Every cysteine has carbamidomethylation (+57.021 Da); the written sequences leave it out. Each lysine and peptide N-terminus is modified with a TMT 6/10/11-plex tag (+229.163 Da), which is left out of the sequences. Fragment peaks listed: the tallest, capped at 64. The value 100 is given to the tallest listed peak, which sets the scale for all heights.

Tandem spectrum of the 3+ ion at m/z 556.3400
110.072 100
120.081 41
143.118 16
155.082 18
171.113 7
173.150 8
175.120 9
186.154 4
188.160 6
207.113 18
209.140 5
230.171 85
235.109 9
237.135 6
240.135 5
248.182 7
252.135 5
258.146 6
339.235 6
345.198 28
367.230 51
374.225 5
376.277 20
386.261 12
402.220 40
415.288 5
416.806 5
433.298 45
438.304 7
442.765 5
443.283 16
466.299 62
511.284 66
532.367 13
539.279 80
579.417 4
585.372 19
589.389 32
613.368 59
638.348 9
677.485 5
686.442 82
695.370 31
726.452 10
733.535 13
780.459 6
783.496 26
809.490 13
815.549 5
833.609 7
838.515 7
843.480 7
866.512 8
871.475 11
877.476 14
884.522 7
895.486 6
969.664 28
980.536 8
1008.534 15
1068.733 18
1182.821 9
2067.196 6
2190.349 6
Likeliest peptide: HVFLTGPPGVGK
Conf.: high
PTMs: only the fixed ones
Chemical formula: C73[13C]8H129N17[15N]2O18
Monoisotopic mass: 1665.9972 Da
Residues the ladder does not order: T5-G6
Assigned peaks: H immonium at 110.07, F immonium at 120.08, internal GP at 155.08, intact tag at 230.17, internal GPP at 252.14, a_1+ at 339.24, b_1+ at 367.23, y_1+ at 376.28, y_2-H2O+ at 415.29, y_2+ at 433.30, a_2+ at 438.30, b_6++ at 442.77, b_2+ at 466.30, y_3+ at 532.37, a_3+ at 585.37, y_4+ at 589.39, b_3+ at 613.37, y_5+ at 686.44, b_4+ at 726.45, y_6+ at 783.50, b_5-H2O+ at 809.49, b_6-H2O+ at 866.51, b_6+ at 884.52

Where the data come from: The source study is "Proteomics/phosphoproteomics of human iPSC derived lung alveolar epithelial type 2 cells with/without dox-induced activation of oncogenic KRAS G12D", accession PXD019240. The sample comes from Homo sapiens. Digestion protease: trypsin. Acquisition instrument: Q Exactive HF-X. Fragment peaks have been charge-reduced to 1+ wherever their charge could be determined.